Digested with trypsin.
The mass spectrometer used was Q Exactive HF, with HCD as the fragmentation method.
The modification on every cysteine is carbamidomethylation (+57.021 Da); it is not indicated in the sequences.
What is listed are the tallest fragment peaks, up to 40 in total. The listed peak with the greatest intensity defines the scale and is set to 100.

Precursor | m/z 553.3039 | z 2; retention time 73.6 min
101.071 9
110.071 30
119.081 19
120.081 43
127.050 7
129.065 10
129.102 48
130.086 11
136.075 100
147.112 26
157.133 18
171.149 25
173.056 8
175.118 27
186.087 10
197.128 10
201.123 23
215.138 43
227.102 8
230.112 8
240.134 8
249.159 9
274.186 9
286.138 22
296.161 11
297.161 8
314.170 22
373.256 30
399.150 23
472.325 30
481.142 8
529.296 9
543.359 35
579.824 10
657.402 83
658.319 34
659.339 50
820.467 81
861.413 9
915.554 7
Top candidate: GDIYNAVVVR
Probability: 0.99
Chemical formula: C49H80N14O15
Calculated monoisotopic mass: 1104.5928 Da
Mass error: +0.4 ppm
Explained intensity: 44%
Bonds covered: 8 of 9
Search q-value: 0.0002
Annotation:
  136.075 imm Y
  657.402 y(6)
  820.467 y(7)
  543.359 y(5)
  472.325 y(4)
  373.256 y(3)
  175.118 y(1)
  286.138 b(3)
  186.087 internal-NA
  274.186 y(2)
  173.056 b(2)